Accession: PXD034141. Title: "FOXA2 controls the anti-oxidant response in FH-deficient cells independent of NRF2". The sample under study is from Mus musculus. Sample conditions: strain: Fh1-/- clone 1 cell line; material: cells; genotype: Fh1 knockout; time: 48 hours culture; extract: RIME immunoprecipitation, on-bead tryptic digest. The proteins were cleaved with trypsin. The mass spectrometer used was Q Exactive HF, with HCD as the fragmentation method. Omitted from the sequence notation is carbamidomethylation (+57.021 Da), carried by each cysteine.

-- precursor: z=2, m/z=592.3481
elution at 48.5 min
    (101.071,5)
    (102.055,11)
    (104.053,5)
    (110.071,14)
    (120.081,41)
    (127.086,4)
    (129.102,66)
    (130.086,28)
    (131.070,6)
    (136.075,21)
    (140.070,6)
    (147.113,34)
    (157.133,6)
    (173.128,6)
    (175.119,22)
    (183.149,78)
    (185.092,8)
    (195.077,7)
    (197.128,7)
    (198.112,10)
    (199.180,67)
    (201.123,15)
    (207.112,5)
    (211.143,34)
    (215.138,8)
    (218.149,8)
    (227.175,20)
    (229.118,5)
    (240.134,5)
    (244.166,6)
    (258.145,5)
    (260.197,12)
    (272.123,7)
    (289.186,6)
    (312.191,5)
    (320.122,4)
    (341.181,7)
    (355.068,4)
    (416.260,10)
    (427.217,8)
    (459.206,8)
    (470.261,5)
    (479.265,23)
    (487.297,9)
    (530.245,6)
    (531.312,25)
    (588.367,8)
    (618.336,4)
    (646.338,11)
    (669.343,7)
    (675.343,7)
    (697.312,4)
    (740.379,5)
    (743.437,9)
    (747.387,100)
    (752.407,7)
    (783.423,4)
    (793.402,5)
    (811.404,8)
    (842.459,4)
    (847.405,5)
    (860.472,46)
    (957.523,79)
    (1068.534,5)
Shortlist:
- LLPLTDK(glut)AAK | fairly high, 90%
Theoretical neutral mass: 1182.6860 Da
Precursor error: -3.7 ppm
Matched intensity: 69%
Cleavages seen: 8 of 9
From protein: Plectin (Plec, Q9QXS1)
Protein's organism: Mus musculus
Peak labels: 147.113 y1, 218.149 y2, 289.186 y3, 531.312 y4, 646.338 y5, 747.387 y6, 860.472 y7, 957.523 y8, 479.265 y8++, 227.175 b2, 129.102 y1-H2O, 130.086 y1-NH3, 201.123 y2-NH3, 842.459 y7-H2O, 470.261 y8-H2O++, 199.180 a2, 183.149 LP-CO internal, 197.128 LT-H2O internal, 211.143 LP internal, 215.138 LT internal, 312.191 PLT internal, 427.217 PLTD internal, 459.206 TDK(glut) internal, 530.245 TDK(glut)A internal, 669.343 PLTDK(glut) internal, 740.379 PLTDK(glut)A internal